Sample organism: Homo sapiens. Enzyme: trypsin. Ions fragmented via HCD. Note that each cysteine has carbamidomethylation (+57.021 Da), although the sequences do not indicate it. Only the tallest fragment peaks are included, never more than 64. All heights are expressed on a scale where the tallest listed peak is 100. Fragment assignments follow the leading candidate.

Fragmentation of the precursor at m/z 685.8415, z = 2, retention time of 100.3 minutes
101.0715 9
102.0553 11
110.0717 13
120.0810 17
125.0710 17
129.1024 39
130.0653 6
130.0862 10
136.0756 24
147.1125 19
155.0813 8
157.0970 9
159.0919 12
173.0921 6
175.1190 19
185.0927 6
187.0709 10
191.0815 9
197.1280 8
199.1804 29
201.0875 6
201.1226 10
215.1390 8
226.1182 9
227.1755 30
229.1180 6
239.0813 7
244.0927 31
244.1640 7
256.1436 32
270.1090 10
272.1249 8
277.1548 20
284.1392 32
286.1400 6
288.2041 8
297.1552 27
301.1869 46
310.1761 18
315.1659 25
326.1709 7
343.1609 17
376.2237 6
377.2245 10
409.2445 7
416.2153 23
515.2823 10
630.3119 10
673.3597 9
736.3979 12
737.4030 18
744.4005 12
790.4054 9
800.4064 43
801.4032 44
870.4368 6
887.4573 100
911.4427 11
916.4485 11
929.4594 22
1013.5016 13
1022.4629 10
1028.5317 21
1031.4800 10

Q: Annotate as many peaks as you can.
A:
147.1125	y1
244.1640	y2
301.1869	y3
416.2153	y4
515.2823	y5
630.3119	y6
800.4064	y8
929.4594	y9
1028.5317	y10
187.0709	b2
244.0927	b3
343.1609	b4
129.1024	y1-H2O
130.0862	y1-NH3
911.4427	y9-H2O
315.1659	a4
270.1090	internal-N(deam)GP
272.1249	internal-DGV
286.1400	internal-VEG
102.0553	imm(E)
801.4032	y8 isotope

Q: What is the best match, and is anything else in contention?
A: ADGVVEGIDVN(deam)GPK - very strong, 99%

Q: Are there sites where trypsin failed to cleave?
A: None were missed.

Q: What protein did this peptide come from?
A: UBX domain-containing protein 7 (UBXN7, O94888), residues 399 to 412.